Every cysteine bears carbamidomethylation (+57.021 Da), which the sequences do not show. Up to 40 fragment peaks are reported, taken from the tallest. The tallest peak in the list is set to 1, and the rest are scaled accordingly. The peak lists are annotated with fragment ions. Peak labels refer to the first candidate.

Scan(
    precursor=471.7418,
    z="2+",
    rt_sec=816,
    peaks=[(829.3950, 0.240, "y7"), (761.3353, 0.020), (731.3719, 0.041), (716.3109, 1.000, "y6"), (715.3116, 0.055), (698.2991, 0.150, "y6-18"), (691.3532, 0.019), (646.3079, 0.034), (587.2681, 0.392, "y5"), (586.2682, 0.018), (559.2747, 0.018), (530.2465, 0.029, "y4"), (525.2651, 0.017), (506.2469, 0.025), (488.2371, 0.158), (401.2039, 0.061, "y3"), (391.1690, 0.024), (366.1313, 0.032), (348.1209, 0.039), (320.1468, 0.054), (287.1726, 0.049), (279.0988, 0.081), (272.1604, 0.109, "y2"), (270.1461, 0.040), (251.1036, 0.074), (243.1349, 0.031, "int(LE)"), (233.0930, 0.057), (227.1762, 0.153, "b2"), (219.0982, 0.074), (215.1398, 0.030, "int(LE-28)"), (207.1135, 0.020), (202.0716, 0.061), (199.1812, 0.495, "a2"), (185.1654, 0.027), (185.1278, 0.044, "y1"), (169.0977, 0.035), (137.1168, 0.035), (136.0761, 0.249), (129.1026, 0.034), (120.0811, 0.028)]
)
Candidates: {"LLEGEESR(+10.01)": "secure"}
Mass error: -0.3 ppm
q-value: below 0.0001
Precursor neutral mass: 941.469 Da
Order not shown by the fragments: none

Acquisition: The sample comes from Homo sapiens. Experimental condition: strain: PC-3; material: cells; extract: streptavidin pull-down of APEX-biotinylated proteins; silac mix: light empty-vector APEX control and heavy APEX-G3BP1. Digestion: trypsin. Spectra from Orbitrap Fusion Lumos, fragmentation method HCD.